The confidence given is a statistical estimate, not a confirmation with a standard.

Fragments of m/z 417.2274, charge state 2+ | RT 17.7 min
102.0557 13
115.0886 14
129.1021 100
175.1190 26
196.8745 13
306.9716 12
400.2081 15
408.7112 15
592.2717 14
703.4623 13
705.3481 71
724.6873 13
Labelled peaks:
y1 +R: 175.1190
y6: 592.2717
y7 +I: 705.3481
parent-NH3 2+: 408.7112
Best match: KISGSDAR
Assignment confidence: 90%
Elemental formula: C33H60N12O13
Calculated monoisotopic mass: 832.4403 Da
Precursor mass error: -0.0 ppm
Matched intensity: 39%
Backbone bonds with an ion: 3 of 7
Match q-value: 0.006
Neutral mass: 832.440 Da
Order not fixed by the main ion series: S3-A7

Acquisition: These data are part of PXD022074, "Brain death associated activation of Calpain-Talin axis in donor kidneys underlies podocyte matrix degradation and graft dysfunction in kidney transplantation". In terms of species, the sample is from Homo sapiens. Sample details: run type: fraction series; material: kidney cortex biopsy, pooled; fraction: gel slice 08. Digestion enzyme: trypsin. For these measurements the instrument was Q Exactive HF.